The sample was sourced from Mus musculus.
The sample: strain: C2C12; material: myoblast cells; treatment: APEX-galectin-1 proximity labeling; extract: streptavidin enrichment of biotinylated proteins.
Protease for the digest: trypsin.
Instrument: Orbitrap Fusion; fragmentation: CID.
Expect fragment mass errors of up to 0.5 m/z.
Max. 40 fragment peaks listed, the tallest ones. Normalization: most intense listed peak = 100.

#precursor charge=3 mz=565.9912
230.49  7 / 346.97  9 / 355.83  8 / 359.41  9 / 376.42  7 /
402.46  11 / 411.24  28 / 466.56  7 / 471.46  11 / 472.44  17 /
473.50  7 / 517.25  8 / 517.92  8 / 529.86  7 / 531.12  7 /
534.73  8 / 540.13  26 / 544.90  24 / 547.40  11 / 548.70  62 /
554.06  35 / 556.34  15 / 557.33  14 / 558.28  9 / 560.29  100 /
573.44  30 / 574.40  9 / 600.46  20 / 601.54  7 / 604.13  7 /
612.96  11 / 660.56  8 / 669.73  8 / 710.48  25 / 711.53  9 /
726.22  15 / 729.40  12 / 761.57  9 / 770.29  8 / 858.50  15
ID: K[TMT6plex]LEEEQHTLLAR, probability 98%
Modified residues: a TMT 6/10/11-plex tag on K1; Molecular formula: C71[13C]4H127N20[15N]O23; Calculated monoisotopic mass: 1694.9518 Da; Explained intensity: 61%; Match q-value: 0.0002; Protein: Inhibitor of nuclear factor kappa-B kinase-interacting protein (Ikbip, Q9DBZ1); Position in protein: 237-248; Taxon: Mus musculus; Observed mass: 1694.952 Da; Order not fixed by the main ion series: K1-L2
Interpreted peaks: {"y6-H2O++": 346.97, "y6++": 355.83, "y3+": 359.41, "b2+": 471.46, "y4+": 472.44, "y4+ isotope": 473.50, "y9++": 548.70, "prec-H2O+++": 560.29, "y5+": 573.44, "y5+ isotope": 574.40, "b3+": 600.46, "b3+ isotope": 601.54, "b8++": 612.96, "b9-H2O++": 660.56, "b9++ or y11++": 669.73, "y6+": 710.48, "b10++": 726.22, "b4+": 729.40, "b11++": 761.57, "b5+": 858.50}